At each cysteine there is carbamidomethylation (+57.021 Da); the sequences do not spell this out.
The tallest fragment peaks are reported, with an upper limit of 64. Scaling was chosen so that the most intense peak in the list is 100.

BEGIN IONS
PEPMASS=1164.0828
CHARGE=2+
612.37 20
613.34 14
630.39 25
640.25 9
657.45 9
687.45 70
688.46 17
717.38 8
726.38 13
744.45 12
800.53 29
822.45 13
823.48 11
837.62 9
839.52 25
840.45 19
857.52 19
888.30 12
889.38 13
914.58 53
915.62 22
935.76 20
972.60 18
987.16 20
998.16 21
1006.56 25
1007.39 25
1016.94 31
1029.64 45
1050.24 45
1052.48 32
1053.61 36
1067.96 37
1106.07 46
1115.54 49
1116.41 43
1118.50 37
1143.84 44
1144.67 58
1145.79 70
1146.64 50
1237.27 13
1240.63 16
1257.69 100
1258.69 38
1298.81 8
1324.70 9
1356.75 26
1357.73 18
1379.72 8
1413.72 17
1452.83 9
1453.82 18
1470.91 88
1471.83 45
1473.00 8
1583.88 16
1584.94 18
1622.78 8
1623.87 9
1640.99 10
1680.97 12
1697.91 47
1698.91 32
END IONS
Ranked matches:
- SLN(deam)SNININVNNN(deam)NIGQQQVK, 50%
- SLNSN(deam)ININVNNN(deam)NIGQQQVK, 25%
- SLNSNIN(deam)INVNNN(deam)NIGQQQVK, 10%
- SLN(deam)SNININVNNNN(deam)IGQQQVK, 5%
Localization is not certain.
Organism: Saccharomyces cerevisiae
What each peak is, taking the likeliest candidate:
ion	m/z
b6-H2O or y5-H2O	612.37
b6 or y5	630.39
y6	687.45
y6 iso1	688.46
b7-H2O	726.38
b7	744.45
y7	800.53
b8-H2O	839.52
b8	857.52
y8	914.58
y8 iso1	915.62
y18^2	1006.56
y9	1029.64
b10-NH3	1053.61
y10	1143.84
y11-NH3	1240.63
y11	1257.69
y11 iso1	1258.69
b12	1298.81
y12	1356.75
y12 iso1	1357.73
b13	1413.72
y13-H2O	1452.83
y13	1470.91
y13 iso1	1471.83
y14	1583.88
y14 iso1	1584.94
b15-H2O	1622.78
b15-NH3	1623.87
b15	1640.99
y15-NH3 or b16-NH3	1680.97
y15	1697.91
y15 iso1	1698.91

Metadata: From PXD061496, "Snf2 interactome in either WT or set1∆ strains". The sample comes from Saccharomyces cerevisiae. Conditions of this sample: material: Snf2-GFP affinity purification; extract: GFP nanobody pull-down, in-gel trypsin digest. Protease for the digest: trypsin. Recorded on Orbitrap Fusion. Low-resolution MS/MS; allow 0.5 m/z on fragment masses.